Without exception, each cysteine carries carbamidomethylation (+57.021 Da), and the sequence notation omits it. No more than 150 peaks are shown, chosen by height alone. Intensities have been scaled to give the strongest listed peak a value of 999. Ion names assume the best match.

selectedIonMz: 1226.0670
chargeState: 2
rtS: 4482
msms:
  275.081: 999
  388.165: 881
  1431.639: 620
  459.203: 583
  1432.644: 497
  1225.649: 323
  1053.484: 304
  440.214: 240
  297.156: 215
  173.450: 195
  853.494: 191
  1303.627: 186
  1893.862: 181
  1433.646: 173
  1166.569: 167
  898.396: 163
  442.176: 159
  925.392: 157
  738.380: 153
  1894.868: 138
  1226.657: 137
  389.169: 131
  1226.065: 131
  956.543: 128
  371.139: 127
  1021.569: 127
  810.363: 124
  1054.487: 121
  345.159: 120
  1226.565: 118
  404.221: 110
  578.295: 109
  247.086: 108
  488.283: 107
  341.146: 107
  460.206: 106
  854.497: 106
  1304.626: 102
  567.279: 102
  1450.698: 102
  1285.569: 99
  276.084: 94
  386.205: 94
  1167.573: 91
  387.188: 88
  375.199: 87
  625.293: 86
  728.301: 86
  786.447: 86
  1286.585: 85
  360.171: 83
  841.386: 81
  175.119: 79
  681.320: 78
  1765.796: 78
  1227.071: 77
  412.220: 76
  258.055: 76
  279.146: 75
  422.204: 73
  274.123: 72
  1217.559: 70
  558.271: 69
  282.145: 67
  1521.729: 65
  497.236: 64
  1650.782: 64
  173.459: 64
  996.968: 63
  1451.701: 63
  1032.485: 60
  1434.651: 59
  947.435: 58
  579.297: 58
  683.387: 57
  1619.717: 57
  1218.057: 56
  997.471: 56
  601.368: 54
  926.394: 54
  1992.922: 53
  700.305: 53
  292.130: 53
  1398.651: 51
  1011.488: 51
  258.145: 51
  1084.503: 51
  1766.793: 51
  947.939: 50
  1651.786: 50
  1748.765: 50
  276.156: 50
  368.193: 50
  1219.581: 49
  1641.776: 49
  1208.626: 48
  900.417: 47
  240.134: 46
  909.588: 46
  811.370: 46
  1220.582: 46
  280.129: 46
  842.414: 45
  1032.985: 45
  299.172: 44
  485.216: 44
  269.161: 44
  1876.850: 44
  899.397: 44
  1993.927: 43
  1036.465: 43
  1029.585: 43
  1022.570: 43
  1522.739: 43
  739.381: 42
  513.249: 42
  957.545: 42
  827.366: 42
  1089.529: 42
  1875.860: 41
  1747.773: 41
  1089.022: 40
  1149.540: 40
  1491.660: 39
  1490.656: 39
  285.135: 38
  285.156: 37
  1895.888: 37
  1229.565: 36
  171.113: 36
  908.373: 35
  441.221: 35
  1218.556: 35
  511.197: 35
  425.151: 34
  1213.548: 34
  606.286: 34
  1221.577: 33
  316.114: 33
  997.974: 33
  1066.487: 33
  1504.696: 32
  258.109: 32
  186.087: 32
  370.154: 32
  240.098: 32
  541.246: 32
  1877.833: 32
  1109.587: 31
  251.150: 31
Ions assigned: y2 +EK = 276.16; y4 +YQ = 567.28; y5 +N = 681.32; y6 +E = 810.36; y7 +D = 925.39; y8 +K = 1053.48; y9 +I = 1166.57; y10 +H = 1303.63; y11 +F = 1450.70; y12 +A = 1521.73; y13 +E = 1650.78; y14 +D = 1765.80; y16 +GA = 1893.86; y16²⁺ = 947.44; y17 +V = 1992.92; y17²⁺ = 996.97; y18²⁺ +A = 1032.49; y19²⁺ +L = 1089.02; b2 +NC = 275.08; b3 +L = 388.17; b4 +A = 459.20; b5 +V = 558.27; b12 = 1285.57; b13 +I = 1398.65; b15 +KD = 1641.78; y2-H2O = 258.15; y3-H2O = 386.21; y3-NH3 = 387.19; y8-NH3 = 1036.47; y9-NH3 = 1149.54; y12-NH3 = 1504.70; y14-NH3 = 1748.77; y16-H2O = 1875.86; b2-NH3 = 258.06; b3-H2O = 370.15; b3-NH3 = 371.14; b4-NH3 = 442.18; b5-NH3 = 541.25; a2 = 247.09; a3 = 360.17; prec-NH3²⁺ = 1217.56; prec²⁺ = 1226.07; int. AV = 171.11; int. QE-H2O = 240.10; int. HI = 251.15; int. QE = 258.11; int. CL = 274.12; int. FH = 285.14; int. YQ = 292.13; int. AVGA = 299.17; int. ADE = 316.11; int. CLA = 345.16; int. EAFH = 485.22; b2 isotope = 276.08; b3 isotope = 389.17; b4 isotope = 460.21; y6 isotope = 811.37; y7 isotope = 926.39; y16²⁺ isotope = 947.94; y17²⁺ isotope = 997.47; y17²⁺ 2nd isotope = 997.97; y18²⁺ isotope = 1032.99; y8 isotope = 1054.49; y19²⁺ isotope = 1089.53; y9 isotope = 1167.57; prec-NH3²⁺ isotope = 1218.06; prec-NH3²⁺ 2nd isotope = 1218.56; prec²⁺ isotope = 1226.57; prec²⁺ 2nd isotope = 1227.07; y10 isotope = 1304.63; y11 isotope = 1451.70; y12 isotope = 1522.74; y13 isotope = 1651.79; y14 isotope = 1766.79; y16-H2O isotope = 1876.85; y16 isotope = 1894.87; y17 isotope = 1993.93
Best match: NCLAVGADEAFHIKDENYQEK (confidence 0.99)
Modifications: only the fixed ones
Elemental formula: C105H159N29O37S
Calculated mass: 2450.1172 Da
Share of listed intensity explained: 56%
Backbone bonds with an ion: 16 of 20
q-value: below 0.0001
Protein match: Electron transfer flavoprotein beta-subunit (FN1534, Q8RIN7)
Neutral mass: 2450.119 Da
Order taken from the database: N1-C2, G6-A7, Y18-Q19, E20-K21

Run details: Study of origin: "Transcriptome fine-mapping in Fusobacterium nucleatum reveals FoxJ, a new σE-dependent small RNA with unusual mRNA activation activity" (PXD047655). The sample originates from Fusobacterium nucleatum subsp. nucleatum ATCC 23726. Sample conditions: strain: ATCC 23726; material: cells; genome: NZ_CP028109.1. Digestion was done with trypsin. These are HCD spectra acquired on Orbitrap Fusion.